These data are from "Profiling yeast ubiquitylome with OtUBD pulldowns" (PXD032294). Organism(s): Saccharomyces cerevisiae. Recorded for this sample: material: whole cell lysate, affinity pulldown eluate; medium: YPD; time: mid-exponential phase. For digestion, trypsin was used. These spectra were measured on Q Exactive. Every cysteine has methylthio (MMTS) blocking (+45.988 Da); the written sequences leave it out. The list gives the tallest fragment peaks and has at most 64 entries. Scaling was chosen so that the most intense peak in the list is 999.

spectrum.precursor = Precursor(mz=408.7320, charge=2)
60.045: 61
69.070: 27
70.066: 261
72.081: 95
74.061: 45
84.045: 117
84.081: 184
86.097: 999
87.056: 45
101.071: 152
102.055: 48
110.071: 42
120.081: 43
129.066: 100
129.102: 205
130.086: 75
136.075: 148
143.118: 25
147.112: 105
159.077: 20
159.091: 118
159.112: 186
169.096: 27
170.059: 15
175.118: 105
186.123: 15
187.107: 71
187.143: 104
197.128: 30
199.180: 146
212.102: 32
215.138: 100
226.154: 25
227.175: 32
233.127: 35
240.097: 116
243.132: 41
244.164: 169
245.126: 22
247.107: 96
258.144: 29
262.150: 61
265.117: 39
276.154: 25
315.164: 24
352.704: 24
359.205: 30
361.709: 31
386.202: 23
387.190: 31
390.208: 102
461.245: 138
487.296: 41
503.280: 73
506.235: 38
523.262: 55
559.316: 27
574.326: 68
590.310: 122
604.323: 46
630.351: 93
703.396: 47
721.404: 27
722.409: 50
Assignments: {"a1": 60.05, "imm. P": 70.07, "imm. V": 72.08, "imm. L/I": 86.10, "a2": 159.11, "b2-H2O": 169.10, "y1": 175.12, "b2": 187.11, "y2-NH3": 245.13, "b3": 258.14, "y2": 262.15, "y3": 359.21, "y5": 559.32, "y6": 630.35}
Ranking:
- SVASLPSR | 75%
- ELLAGASR | 15%